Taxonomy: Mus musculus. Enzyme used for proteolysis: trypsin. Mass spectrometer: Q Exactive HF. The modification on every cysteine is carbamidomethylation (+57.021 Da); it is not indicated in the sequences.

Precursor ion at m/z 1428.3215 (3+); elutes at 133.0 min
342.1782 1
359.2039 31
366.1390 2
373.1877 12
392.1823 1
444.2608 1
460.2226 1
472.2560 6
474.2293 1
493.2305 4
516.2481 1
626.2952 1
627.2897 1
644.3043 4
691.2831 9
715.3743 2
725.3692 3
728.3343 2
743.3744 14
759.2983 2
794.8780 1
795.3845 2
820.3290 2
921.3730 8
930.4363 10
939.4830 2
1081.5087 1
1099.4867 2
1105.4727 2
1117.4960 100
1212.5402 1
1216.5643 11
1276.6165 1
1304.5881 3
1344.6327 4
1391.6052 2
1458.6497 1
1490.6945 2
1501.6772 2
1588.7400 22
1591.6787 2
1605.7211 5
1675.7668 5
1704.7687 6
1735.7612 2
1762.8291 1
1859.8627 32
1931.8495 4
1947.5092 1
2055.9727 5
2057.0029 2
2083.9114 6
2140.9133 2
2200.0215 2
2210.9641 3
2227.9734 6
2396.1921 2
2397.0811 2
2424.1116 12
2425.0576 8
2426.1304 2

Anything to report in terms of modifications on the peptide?
Negative.

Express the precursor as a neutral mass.
Neutral mass: 4281.943 Da; formula: (m/z − 1.00728) × 3.

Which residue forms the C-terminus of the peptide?
R, arginine.

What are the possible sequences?
VEYTPYEEGVHSVDVTYDGSPVPSSPFQVPVTEGCDPSR (99%)

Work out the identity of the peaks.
{"y3-NH3": 342.18, "y3": 359.20, "internal PFQ": 373.19, "b3": 392.18, "internal SPFQ": 460.22, "internal PFQV": 472.26, "y4": 474.23, "b4": 493.23, "internal PSSPF": 516.25, "internal PSSPFQ": 644.30, "y6": 691.28, "y14++": 794.88, "y14++ iso1": 795.38, "y7": 820.33, "y8": 921.37, "y17++": 930.44, "y10-H2O": 1099.49, "b20-H2O++": 1105.47, "y10": 1117.50, "b22++": 1212.54, "y11": 1216.56, "b11": 1304.59, "y12": 1344.63, "b12": 1391.61, "b13": 1490.69, "y14": 1588.74, "b14": 1605.72, "y15": 1675.77, "b15": 1704.77, "y16": 1762.83, "y17": 1859.86, "y19": 2055.97, "b18": 2083.91, "b19": 2140.91, "y21": 2200.02, "b20": 2227.97, "b22": 2424.11}

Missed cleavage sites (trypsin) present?
No, none.

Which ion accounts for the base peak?
mz=1117.4960; ion=y10; description=the last 10 residues (PVTEGCDPSR), charge 1+

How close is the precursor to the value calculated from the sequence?
A theoretical m/z of 1428.3181 puts the error at +2.4 ppm.

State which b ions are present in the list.
b3, b4, b11, b12, b13, b14, b15, b18, b19, b20 and b22.